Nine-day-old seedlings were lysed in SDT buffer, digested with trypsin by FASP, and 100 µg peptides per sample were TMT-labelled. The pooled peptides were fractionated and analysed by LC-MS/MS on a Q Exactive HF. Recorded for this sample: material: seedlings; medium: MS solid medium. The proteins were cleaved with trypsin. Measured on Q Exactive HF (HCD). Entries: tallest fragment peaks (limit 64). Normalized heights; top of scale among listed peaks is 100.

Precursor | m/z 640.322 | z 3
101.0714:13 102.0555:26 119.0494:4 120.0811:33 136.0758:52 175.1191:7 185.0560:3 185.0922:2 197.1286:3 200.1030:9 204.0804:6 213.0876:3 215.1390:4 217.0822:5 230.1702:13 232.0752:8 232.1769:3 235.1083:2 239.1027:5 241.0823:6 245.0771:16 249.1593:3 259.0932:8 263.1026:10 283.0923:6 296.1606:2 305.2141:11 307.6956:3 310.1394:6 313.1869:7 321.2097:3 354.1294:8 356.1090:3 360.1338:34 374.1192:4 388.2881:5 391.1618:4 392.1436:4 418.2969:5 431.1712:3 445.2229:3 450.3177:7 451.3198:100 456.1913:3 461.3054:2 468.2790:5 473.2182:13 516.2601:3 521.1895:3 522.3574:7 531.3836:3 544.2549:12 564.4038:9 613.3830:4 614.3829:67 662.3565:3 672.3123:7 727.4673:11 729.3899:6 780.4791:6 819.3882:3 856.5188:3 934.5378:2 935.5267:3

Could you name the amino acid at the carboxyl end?
K, lysine.

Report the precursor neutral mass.
1917.944 Da. Working: subtract the proton mass 1.00728 from the m/z, then multiply by 3.

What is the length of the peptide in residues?
13 residues long.

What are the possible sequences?
C[+57.0215]AQLAQFDEELYK[+304.2071]
P(correct): 0.99
Other possibilities: none close

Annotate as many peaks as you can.
451.3198: y1+ | 614.3829: y2+ | 136.0758: Imm-Y | 360.1338: b3+ | 120.0811: Imm-F | 102.0555: Imm-E | 245.0771: int. DE | 101.0714: Imm-Q | 473.2182: b4+ | 544.2549: b5+ | 727.4673: y3+ | 305.2141: intact tag | 263.1026: int. FD | 200.1030: int. AQ | 232.0752: b2+ | 259.0932: int. EE | 672.3123: b6+ | 313.1869: int. AQL | 241.0823: int. EE-H2O | 204.0804: a2+ | 217.0822: int. DE-CO | 392.1436: int. FDE | 374.1192: int. DEE | 391.1618: int. QFD | 445.2229: a4+ | 516.2601: a5+ | 307.6956: y2++ | 456.1913: b4-NH3+ | 819.3882: b7+ | 356.1090: int. DEE-H2O | 521.1895: int. FDEE | 235.1083: int. FD-CO

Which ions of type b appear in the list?
b2, b3, b4, b5, b6 and b7.

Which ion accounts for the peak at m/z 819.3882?
m/z 819.3882 corresponds to b7+, i.e. the first 7 residues (CAQLAQF), charge 1+.

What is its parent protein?
Serine--tRNA ligase, cytoplasmic (At5g27470, Q39230), residues 213 to 225 (other genes whose proteins hold it: 1).

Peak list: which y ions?
y1, y2 and y3.